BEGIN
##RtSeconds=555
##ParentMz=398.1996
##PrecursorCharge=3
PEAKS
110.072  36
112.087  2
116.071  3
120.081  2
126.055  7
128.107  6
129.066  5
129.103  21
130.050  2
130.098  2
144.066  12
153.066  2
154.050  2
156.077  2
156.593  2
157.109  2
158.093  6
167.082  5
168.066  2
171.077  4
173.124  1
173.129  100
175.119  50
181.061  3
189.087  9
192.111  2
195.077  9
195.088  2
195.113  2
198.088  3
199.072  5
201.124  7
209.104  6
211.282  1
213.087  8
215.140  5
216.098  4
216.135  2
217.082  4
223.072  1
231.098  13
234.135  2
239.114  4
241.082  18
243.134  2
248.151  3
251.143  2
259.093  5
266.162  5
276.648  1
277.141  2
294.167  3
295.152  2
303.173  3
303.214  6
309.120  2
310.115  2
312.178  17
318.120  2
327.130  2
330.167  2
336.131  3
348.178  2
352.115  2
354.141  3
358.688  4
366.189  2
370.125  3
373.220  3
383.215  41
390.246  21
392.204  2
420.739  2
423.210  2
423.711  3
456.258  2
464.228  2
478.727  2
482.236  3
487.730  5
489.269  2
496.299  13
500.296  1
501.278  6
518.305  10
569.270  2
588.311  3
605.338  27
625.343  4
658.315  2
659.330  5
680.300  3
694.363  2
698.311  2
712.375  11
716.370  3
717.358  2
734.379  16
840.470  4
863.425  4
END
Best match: SLEEESQSKR
Match confidence: firm, 99%
Mods: none
Molecular formula: C47H81N15O21
Precursor mass error: +3.2 ppm
Share of listed intensity explained: 53%
Bonds covered: 8 of 9
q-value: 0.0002
Protein's organism: Mus musculus
Residues whose order the peaks leave open: S1-L2
Peak identities:
R-NH3 immonium	112.087
y1-H2O	157.109
y1-NH3	158.093
a2	173.129
y1	175.119
internal ES-CO	189.087
internal SQ-H2O	198.088
internal ES-H2O	199.072
b2	201.124
internal LE-CO	215.140
internal SQ	216.098
internal SK	216.135
internal ES	217.082
internal EE-CO	231.098
internal EE-H2O	241.082
internal LE	243.134
y4-NH3 2+	251.143
internal EE	259.093
y5-H2O 2+	294.167
y5 2+	303.173
y2	303.214
b3	330.167
y6-H2O 2+	358.688
y3-NH3	373.220
y3	390.246
y7-H2O 2+	423.210
y8-H2O 2+	487.730
y4-H2O	500.296
y4-NH3	501.278
y4	518.305
y5-NH3	588.311
y5	605.338
y6-H2O	716.370
y6-NH3	717.358
y6	734.379
y7	863.425

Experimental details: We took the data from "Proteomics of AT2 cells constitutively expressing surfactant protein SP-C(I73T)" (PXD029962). The material is from Mus musculus. Sample conditions: strain: C57BL/6J; material: isolated lung alveolar type 2 cells; genotype: Sftpc I73T knock-in (I73T/CreERT). The proteins had been digested by trypsin. Spectra were acquired by HCD fragmentation; the instrument was Q Exactive HF.